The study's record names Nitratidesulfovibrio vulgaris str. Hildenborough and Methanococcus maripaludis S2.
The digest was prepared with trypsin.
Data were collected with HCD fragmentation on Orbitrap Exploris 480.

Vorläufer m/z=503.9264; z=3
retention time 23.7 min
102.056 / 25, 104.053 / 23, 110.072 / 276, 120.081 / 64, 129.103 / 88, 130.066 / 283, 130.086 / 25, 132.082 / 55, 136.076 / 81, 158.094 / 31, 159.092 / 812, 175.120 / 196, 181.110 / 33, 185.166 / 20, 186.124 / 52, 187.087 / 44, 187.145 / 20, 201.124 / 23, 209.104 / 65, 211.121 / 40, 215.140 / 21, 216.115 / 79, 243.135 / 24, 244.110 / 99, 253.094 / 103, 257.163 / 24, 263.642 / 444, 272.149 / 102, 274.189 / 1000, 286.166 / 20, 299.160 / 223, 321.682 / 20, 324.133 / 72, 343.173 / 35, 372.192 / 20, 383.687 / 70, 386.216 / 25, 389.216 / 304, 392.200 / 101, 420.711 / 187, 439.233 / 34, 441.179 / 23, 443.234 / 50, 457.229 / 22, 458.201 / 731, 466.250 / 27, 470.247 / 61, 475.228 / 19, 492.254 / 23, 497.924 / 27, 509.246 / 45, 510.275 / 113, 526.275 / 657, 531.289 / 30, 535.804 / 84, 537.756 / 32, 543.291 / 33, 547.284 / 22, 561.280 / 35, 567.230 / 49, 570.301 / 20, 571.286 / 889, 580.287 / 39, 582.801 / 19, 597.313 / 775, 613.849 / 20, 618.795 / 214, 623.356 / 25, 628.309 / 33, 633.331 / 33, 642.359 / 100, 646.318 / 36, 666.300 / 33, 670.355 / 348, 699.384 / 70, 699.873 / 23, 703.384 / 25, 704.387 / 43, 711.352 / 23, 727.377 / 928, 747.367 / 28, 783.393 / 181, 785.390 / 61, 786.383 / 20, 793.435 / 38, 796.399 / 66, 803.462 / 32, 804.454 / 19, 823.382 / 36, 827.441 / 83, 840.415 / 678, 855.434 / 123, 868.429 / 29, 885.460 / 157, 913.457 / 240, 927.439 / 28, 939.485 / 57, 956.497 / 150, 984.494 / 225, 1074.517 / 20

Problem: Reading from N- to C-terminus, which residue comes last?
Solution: Arginine, symbol R.

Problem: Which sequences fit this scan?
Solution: ARDDIVGWAHDVR (near certain)

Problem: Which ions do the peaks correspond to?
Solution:
imm H: 110.072
y1-NH3: 158.094
imm W: 159.092
y1: 175.120
internal AH-CO: 181.110
internal AH: 209.104
b2-NH3: 211.121
internal GW-CO: 216.115
internal GW: 244.110
internal HD: 253.094
y2-NH3: 257.163
y4++: 263.642
y2: 274.189
y5++: 299.160
internal AHD: 324.133
b3: 343.173
y3-NH3: 372.192
y6-NH3++: 383.687
y3: 389.216
y6++: 392.200
y7++: 420.711
b4-NH3: 441.179
b8++: 457.229
b4: 458.201
y8++: 470.247
precursor-H2O+++: 497.924
y4-NH3: 509.246
y4: 526.275
a5: 543.291
b10++: 561.280
b5: 571.286
y5-NH3: 580.287
y5: 597.313
b11++: 618.795
a6: 642.359
b6: 670.355
a7: 699.384
y12-NH3++: 711.352
b7: 727.377
y6: 783.393
y7-NH3: 823.382
y7: 840.415
a8: 885.460
b8: 913.457
y8: 939.485
a9: 956.497
b9: 984.494